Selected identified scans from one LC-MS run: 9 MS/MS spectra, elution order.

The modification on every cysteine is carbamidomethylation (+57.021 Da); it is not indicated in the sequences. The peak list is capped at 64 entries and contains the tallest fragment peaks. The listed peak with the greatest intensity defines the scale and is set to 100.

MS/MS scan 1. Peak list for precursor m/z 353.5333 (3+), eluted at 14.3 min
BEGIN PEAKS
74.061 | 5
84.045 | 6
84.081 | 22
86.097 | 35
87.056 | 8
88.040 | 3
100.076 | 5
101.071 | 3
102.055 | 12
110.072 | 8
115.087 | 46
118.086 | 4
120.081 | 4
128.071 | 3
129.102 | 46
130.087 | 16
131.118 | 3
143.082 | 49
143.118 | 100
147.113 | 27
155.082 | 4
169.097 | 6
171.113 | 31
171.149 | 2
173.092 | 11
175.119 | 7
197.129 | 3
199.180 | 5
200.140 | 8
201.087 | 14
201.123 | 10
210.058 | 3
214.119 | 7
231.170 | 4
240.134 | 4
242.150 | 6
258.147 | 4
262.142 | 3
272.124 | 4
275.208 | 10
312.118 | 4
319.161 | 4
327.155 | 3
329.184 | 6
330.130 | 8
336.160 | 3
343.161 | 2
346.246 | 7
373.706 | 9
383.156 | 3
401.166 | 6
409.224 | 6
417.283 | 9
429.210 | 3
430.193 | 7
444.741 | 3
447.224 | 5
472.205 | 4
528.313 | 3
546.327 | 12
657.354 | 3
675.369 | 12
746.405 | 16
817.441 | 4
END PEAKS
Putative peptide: AVAAAEEAAKK
Estimated probability: 0.99
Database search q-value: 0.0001 | Taxon: Caenorhabditis elegans
Ion assignments:
74.061  y1²⁺
84.045  imm. E-H2O
84.081  imm. K-NH3
102.055  imm. E
115.087  int AA-CO
129.102  y1-H2O
130.087  y1-NH3
143.082  int AA
143.118  a2
147.113  y1
171.113  b2
173.092  int AE-CO
200.140  int AK
201.087  int AE
214.119  int AAA
242.150  b3
272.124  int AAE
275.208  y2
312.118  int AEE-H2O
329.184  y6-H2O²⁺
330.130  int AEE
343.161  int AAAE
346.246  y3
373.706  y7²⁺
401.166  int AAEE
409.224  y8²⁺
417.283  y4
444.741  y9²⁺
528.313  y5-H2O
546.327  y5
657.354  y6-H2O
675.369  y6
746.405  y7
817.441  y8

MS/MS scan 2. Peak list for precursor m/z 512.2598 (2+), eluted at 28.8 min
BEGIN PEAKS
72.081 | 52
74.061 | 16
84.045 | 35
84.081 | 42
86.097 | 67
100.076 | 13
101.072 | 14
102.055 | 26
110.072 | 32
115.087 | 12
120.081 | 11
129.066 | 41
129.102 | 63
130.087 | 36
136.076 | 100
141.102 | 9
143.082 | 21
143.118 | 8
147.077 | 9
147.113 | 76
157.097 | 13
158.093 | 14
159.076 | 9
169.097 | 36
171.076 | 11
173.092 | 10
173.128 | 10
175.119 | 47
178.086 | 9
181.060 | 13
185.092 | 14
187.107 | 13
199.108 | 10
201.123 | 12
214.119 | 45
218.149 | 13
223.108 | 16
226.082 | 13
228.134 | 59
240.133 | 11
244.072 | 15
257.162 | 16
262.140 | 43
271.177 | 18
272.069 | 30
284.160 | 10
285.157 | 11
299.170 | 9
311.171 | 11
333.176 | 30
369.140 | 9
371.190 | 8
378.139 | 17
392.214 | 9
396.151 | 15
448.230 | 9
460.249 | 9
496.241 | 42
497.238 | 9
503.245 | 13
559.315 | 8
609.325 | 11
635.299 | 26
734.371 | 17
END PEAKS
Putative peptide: YSDVVNAQK
Estimated probability: 0.90
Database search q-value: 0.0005 | Taxon: Caenorhabditis elegans
Ion assignments:
72.081  imm. V
84.045  imm. Q-NH3
84.081  imm. K-NH3
101.072  imm. Q
129.102  y1-H2O
130.087  y1-NH3
136.076  imm. Y
147.113  y1
223.108  a2
257.162  y2-H2O
285.157  int VNA
460.249  y4
503.245  precursor-H2O²⁺
559.315  y5

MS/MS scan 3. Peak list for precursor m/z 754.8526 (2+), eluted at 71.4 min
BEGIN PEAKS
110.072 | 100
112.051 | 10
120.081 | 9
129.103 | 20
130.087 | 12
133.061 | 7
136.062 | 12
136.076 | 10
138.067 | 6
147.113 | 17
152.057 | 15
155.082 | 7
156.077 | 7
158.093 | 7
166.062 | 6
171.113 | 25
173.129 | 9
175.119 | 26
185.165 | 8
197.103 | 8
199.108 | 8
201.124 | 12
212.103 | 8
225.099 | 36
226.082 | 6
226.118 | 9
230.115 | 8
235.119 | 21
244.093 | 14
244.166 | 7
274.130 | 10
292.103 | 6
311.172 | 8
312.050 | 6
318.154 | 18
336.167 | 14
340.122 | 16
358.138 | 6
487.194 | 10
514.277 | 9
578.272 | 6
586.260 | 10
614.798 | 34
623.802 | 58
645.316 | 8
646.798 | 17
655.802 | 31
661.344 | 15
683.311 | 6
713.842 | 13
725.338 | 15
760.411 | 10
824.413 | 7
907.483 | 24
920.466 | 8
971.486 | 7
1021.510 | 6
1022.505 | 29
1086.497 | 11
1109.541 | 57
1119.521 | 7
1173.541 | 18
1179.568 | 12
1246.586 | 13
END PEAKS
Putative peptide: TPHSDFVFANAM[+15.9949]R
Estimated probability: 0.99
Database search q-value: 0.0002 | Taxon: Caenorhabditis elegans
Ion assignments:
110.072  imm. H
120.081  imm. F
158.093  y1-NH3
171.113  a2
175.119  y1
199.108  b2
318.154  b3-H2O
336.167  b3
487.194  int HSDF
514.277  y5-CH4SO
578.272  y5
623.802  y11-CH4SO²⁺
646.798  y11-H2O²⁺
655.802  y11²⁺
661.344  y6-CH4SO
725.338  y6
760.411  y7-CH4SO
824.413  y7
907.483  y8-CH4SO
971.486  y8
1022.505  y9-CH4SO
1086.497  y9
1109.541  y10-CH4SO
1173.541  y10

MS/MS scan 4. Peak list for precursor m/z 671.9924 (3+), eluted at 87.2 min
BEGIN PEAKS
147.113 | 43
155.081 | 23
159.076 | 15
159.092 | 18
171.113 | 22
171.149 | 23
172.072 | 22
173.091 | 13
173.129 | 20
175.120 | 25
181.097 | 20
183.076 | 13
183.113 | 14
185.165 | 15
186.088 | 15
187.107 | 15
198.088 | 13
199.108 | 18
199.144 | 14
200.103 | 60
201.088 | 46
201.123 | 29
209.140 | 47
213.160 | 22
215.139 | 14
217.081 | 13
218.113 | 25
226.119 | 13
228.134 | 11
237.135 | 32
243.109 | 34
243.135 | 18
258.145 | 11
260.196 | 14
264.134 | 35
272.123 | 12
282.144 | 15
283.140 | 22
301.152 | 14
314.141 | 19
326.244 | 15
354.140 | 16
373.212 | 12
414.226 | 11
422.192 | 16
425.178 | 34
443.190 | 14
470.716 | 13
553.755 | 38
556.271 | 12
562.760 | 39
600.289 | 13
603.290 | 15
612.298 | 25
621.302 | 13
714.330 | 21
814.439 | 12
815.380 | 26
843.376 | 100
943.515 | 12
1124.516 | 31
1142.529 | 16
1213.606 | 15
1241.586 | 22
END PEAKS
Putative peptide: AWRGENEPTTVIEAGNAQA
Estimated probability: 0.90
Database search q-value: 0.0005 | Taxon: Caenorhabditis elegans
Ion assignments:
159.092  imm. W
200.103  y2-H2O
201.088  y2-NH3
218.113  y2
243.109  int AGN
272.123  y3-NH3
414.226  b3
422.192  b7²⁺
443.190  y5-NH3
470.716  b8²⁺
562.760  b10-H2O²⁺
600.289  b5
612.298  b11-H2O²⁺
621.302  b11²⁺
714.330  b6
815.380  a7
843.376  b7
1124.516  b10-H2O
1142.529  b10
1241.586  b11

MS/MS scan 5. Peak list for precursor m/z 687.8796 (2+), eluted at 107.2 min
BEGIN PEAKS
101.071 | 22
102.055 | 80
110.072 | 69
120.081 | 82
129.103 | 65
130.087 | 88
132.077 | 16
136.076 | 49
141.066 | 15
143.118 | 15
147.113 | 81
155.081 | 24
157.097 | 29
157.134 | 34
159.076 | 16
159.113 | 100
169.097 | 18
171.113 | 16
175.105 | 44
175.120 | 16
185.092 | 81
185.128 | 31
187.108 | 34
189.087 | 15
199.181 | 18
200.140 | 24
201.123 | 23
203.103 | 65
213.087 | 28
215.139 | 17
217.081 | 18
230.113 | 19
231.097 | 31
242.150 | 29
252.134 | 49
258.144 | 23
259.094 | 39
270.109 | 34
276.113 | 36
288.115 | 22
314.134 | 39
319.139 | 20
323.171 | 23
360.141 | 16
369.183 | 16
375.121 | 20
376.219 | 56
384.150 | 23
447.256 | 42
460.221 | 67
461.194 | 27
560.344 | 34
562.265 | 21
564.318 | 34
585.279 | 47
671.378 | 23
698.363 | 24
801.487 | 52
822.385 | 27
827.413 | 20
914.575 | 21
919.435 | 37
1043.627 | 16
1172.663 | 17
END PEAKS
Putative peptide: TTEEILQLATQK
Estimated probability: 0.99
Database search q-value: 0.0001 | Taxon: Caenorhabditis elegans
Ion assignments:
101.071  imm. Q
102.055  imm. E
129.103  y1-H2O
130.087  y1-NH3
147.113  y1
175.105  a2
185.092  b2-H2O
203.103  b2
258.144  y2-NH3
314.134  b3-H2O
360.141  int TEE
376.219  y3
447.256  y4
461.194  b4
560.344  y5
671.378  y6-NH3
801.487  y7
914.575  y8
1043.627  y9
1172.663  y10

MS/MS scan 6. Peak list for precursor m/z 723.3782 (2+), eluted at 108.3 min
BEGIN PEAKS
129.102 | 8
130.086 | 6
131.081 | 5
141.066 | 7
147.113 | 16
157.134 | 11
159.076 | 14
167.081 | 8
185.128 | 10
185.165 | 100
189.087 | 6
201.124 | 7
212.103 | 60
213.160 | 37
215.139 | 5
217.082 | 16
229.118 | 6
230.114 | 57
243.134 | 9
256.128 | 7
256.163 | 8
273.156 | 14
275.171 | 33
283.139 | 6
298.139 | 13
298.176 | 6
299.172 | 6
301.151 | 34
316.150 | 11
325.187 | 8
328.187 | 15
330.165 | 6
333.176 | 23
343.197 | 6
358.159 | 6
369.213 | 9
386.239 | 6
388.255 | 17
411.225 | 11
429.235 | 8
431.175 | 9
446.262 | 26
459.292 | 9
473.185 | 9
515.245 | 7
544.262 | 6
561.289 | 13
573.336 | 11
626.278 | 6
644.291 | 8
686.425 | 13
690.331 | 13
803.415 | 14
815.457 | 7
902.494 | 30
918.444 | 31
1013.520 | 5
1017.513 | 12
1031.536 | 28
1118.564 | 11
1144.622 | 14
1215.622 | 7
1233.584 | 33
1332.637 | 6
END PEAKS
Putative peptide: IVDTVDIEDIGEK
Estimated probability: 0.90
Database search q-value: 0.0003
Ion assignments:
129.102  y1-H2O
130.086  y1-NH3
147.113  y1
185.165  a2
189.087  int DT-CO
201.124  int TV
213.160  b2
215.139  int IE-CO
217.082  int DT
229.118  int DI
243.134  int IE
316.150  y3-NH3
328.187  b3
333.176  y3
358.159  int DIE
411.225  b4-H2O
429.235  b4
431.175  int DTVD
446.262  y4
473.185  int DIED
544.262  y5-NH3
561.289  y5
690.331  y6
803.415  y7
918.444  y8
1017.513  y9
1118.564  y10
1233.584  y11
Likely co-fragmented peptide: ASAALESELNAIGAK, charge 2, m/z 722.89; its peaks: b2 159.076, b3 230.114, y3 275.171, b4 301.151, y4 388.255, y5 459.292, y6 573.336, y7 686.425, y8 815.457, y9 902.494, y10 1031.536, y11 1144.622

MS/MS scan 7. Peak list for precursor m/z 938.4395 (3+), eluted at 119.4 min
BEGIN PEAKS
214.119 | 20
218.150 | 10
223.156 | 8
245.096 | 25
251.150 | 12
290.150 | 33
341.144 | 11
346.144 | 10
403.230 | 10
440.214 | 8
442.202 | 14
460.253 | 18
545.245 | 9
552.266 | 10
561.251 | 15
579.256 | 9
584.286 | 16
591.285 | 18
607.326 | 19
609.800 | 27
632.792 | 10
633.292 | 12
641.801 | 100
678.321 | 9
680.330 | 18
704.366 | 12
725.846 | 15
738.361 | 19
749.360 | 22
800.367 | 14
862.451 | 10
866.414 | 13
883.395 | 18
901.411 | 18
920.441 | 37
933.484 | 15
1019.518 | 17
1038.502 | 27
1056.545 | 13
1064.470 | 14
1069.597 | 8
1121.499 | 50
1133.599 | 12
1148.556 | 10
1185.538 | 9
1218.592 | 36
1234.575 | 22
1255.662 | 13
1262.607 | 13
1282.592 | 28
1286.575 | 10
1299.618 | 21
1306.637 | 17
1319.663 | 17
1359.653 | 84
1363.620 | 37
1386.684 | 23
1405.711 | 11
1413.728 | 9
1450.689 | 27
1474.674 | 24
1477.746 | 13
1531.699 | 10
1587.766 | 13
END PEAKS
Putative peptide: HISVM[+15.9949]SETYGLEPAPM[+15.9949]TAQMFGNAAK
Estimated probability: 0.99
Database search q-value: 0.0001 | Taxon: Caenorhabditis elegans
Ion assignments:
218.150  y2
223.156  a2
245.096  int PM[+15.9949]
251.150  b2
346.144  int PM[+15.9949]T
403.230  y4
442.202  b8-H2O²⁺
460.253  y5
561.251  b10²⁺
584.286  b5
607.326  y6
609.800  y12-CH4SO²⁺
632.792  y12-H2O²⁺
633.292  y12-NH3²⁺
641.801  y12²⁺
725.846  y14²⁺
738.361  y7
800.367  b7
866.414  y8
883.395  b8-H2O
901.411  b8
920.441  y9-NH3
1038.502  y10
1064.470  b9
1121.499  b10
1185.538  y11
1218.592  y12-CH4SO
1234.575  b11
1282.592  y12
1299.618  b12-CH4SO
1363.620  b12
1386.684  y14-CH4SO
1450.689  y14
1531.699  b14

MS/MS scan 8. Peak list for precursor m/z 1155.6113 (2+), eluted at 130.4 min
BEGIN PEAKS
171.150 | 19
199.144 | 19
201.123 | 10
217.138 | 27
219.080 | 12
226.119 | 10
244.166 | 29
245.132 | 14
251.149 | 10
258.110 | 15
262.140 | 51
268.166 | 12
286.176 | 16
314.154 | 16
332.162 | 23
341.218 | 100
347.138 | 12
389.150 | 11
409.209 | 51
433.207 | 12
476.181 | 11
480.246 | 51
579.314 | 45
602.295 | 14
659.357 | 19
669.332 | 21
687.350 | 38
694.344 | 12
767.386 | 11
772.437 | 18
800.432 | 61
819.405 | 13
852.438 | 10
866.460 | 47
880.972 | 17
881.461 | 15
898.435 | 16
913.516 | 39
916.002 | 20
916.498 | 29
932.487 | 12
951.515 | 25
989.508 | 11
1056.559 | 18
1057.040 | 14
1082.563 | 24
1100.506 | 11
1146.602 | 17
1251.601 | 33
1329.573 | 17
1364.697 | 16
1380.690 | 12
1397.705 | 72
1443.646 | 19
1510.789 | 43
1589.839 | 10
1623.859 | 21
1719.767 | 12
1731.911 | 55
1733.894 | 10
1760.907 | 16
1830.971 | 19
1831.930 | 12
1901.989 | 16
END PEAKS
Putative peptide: VVSYTHLLPTRYSVDVAFDK
Estimated probability: 0.99
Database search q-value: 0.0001 | Taxon: Caenorhabditis elegans
Ion assignments:
171.150  a2
199.144  b2
251.149  int HL
262.140  y2
268.166  b3-H2O
286.176  b3
409.209  y3
433.207  int DVAF
480.246  y4
579.314  y5
659.357  a6
669.332  b6-H2O
687.350  b6
694.344  y6
772.437  a7
800.432  b7
866.460  b15²⁺
880.972  y15²⁺
913.516  b8
916.002  b16²⁺
916.498  b16²⁺ iso1
951.515  b17²⁺
1056.559  y18²⁺
1082.563  b19²⁺
1146.602  precursor-H2O²⁺
1380.690  y12-NH3
1397.705  y12
1510.789  y13
1623.859  y14
1731.911  b15
1830.971  b16
1901.989  b17
Likely co-fragmented peptide: MISMQEFLNDSDNQNSNPPK, charge 2, m/z 1155.01; its peaks: y2 244.166, b2 245.132, b3 332.162, y3 341.218, y8 898.435, y10 1100.506, y12 1329.573

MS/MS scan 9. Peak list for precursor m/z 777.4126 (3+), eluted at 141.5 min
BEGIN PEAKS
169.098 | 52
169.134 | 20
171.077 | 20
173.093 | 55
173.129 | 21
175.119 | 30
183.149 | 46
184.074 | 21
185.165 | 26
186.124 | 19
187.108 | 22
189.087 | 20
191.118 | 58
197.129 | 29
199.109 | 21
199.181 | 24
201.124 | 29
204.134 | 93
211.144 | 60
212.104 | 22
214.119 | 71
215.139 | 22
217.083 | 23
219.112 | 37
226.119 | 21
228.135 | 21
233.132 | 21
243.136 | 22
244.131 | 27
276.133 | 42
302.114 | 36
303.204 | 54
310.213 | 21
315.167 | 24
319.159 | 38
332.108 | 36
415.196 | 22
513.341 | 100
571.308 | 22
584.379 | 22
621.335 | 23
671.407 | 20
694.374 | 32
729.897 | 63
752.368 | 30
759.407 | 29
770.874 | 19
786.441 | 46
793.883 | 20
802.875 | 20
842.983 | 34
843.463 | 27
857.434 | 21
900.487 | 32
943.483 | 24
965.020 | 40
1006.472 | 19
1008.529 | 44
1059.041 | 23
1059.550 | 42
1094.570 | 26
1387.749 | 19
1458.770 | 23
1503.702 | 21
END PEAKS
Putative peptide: AAATSEDLLAFFREHSAPLVGK
Estimated probability: 0.99
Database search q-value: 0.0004 | Taxon: Caenorhabditis elegans
Ion assignments:
169.098  int AP
171.077  int TS-H2O
173.093  int AT
183.149  int PL-CO
186.124  a3
187.108  y2-NH3
189.087  int TS
191.118  int AF-CO
204.134  y2
211.144  int PL
214.119  b3
217.083  int SE
219.112  int AF
226.119  int AAT-H2O
244.131  int AAT
303.204  y3
310.213  int PLV
315.167  b4
332.108  int SED
513.341  y5
584.379  y6
671.407  y7
694.374  y12²⁺
729.897  y13²⁺
786.441  y14²⁺
842.983  y15²⁺
900.487  y16²⁺
943.483  b10
965.020  y17²⁺
1008.529  y18²⁺
1059.041  y19²⁺
1059.550  y19²⁺ iso1
1094.570  y20²⁺
1387.749  y12
1458.770  y13

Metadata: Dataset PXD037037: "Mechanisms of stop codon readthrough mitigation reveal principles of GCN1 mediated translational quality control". The study covers Caenorhabditis elegans and Homo sapiens. Peptides were generated by digestion with trypsin. Instrument: Q Exactive HF (fragmentation by HCD).